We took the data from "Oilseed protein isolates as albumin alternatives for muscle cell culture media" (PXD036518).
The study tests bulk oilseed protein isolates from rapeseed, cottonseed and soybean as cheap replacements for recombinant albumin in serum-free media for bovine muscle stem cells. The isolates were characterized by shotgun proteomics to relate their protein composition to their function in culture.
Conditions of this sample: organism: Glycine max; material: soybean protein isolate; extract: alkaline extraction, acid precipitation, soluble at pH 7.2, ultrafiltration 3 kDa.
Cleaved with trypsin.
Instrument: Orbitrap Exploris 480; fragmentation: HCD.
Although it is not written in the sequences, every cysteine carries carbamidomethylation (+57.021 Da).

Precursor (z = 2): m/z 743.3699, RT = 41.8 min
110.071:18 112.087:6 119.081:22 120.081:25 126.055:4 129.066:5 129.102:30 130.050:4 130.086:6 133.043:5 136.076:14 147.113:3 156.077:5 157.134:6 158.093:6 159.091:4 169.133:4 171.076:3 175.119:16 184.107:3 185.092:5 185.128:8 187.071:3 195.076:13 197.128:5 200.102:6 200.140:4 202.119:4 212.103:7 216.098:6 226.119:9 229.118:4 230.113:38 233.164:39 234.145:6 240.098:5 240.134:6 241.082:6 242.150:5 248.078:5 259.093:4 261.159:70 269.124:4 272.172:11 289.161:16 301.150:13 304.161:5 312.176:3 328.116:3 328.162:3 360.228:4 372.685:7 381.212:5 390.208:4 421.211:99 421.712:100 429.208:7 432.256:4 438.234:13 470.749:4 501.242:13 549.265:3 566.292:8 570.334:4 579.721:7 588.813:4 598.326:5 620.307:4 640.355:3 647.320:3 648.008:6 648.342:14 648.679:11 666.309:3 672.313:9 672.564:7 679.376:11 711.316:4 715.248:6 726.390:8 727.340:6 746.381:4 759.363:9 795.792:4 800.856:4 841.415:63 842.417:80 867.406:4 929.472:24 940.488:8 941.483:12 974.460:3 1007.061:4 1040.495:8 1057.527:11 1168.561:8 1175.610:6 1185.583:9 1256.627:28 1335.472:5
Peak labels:
y1: 147.11
y2: 234.15
y3: 381.21
y4: 438.23
y5: 566.29
y6: 679.38
y8: 929.47
y9: 1057.53
y10: 1185.58
y11: 1256.63
b2: 230.11
b3: 301.15
b4: 429.21
y1-H2O: 129.10
y1-NH3: 130.09
y4-NH3: 421.21
y5-NH3: 549.27
y9-NH3: 1040.50
y10-NH3: 1168.56
y11-NH3^2: 620.31
b2-H2O: 212.10
a2: 202.12
int(QAQ): 328.16
imm. F: 120.08
imm. Y: 136.08
First choice: TQAQQSYLQGFSK, 99%
Modified residues: none; Chemical formula: C65H100N18O22; Calculated monoisotopic mass: 1484.7260 Da; Precursor error: -0.5 ppm; Intensity explained: 33%; Precursor neutral mass: 1484.725 Da; Cleavage: one end was not made by the enzyme; Order not shown by the fragments: T1-Q2, S6-Y7